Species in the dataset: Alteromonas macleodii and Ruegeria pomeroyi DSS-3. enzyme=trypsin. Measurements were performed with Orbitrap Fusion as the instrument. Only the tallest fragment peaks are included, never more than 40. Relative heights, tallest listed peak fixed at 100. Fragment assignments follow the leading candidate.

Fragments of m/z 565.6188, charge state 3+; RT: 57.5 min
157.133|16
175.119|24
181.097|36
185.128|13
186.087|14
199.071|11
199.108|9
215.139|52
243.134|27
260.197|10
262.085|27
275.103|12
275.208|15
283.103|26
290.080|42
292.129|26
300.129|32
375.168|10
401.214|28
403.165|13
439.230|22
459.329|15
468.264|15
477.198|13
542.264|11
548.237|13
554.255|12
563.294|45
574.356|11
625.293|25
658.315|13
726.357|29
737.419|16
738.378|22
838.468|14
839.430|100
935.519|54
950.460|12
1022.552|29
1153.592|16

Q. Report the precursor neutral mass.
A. 1693.835 Da; that is (m/z − 1.00728) times 3.

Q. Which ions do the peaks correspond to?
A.
ion	m/z
a2	215.14
b2	243.13
y2	275.21
int. NGQ	300.13
y4	459.33
y8^2	468.26
int. PTYD	477.20
int. PTYDA	548.24
y5	574.36
y6	737.42
y7	838.47
y8	935.52
y9	1022.55
y10	1153.59

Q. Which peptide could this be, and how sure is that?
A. {"IENGQMSPTYDALKK": "very strong"}

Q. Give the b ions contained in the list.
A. b2.

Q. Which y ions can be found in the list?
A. y2, y4, y5, y6, y7, y8, y9 and y10.

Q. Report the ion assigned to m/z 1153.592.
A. At m/z 1153.592: y10, corresponding to the last 10 residues (MSPTYDALKK), charge 1+.

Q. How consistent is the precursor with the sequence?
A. Theoretical m/z = 565.6188, thus error = 0.0 ppm.